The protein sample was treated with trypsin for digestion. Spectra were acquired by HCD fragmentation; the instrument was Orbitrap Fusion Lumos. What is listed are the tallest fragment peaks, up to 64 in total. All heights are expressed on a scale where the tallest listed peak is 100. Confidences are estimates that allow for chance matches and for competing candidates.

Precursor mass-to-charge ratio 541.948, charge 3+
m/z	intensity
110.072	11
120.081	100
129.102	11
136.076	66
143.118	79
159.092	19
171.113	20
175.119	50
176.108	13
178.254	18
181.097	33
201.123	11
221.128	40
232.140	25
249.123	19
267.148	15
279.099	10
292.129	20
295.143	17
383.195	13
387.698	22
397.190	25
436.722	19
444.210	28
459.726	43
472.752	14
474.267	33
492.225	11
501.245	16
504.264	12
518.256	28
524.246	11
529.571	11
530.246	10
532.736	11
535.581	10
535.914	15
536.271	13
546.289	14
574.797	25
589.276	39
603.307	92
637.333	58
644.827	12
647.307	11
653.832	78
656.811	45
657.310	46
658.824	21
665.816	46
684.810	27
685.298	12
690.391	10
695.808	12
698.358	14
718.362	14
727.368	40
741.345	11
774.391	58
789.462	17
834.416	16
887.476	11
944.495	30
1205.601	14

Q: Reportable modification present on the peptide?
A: Modifications to report: none.

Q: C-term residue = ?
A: R = arginine.

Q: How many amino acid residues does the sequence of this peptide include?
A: A total of 15 residues.

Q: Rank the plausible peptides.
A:
  GLFTGGFGLHYGLER | 99%

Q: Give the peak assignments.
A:
120.08 imm. F
603.31 y11++
143.12 a2+
653.83 y12++
136.08 imm. Y
637.33 y5+
774.39 y6+
175.12 y1+
221.13 int. FT-CO
727.37 y13++
474.27 y4+
944.50 y8+
574.80 y10++
387.70 y6++
171.11 b2+
249.12 int. FT
472.75 y8++
1205.60 y11+
718.36 y13-H2O++
546.29 y9++
536.27 prec-NH3+++
644.83 y12-H2O++
110.07 imm. H
887.48 y7+

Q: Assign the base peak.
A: The peak at m/z 120.081 comes from imm. F, that is, the immonium ion of phenylalanine.

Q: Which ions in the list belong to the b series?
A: b2.